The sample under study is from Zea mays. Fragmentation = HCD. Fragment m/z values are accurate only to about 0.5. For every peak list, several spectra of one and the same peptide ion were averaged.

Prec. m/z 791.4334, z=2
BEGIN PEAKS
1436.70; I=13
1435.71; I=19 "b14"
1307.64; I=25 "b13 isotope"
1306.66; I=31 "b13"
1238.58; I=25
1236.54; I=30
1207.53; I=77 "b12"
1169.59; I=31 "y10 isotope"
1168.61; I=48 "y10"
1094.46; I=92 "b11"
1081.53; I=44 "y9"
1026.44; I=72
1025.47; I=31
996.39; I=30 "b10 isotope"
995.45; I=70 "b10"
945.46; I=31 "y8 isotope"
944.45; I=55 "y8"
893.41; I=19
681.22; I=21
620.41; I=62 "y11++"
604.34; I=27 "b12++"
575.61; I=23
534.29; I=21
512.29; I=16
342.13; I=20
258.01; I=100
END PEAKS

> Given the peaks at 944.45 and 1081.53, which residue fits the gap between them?
The residue mass of histidine (H) is 137.06, which matches the gap of 137.08.

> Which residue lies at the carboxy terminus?
Lysine (K)

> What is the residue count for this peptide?
Residue count: 15.

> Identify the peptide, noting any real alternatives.
- AGLTASHTQQVLVEK (0.99)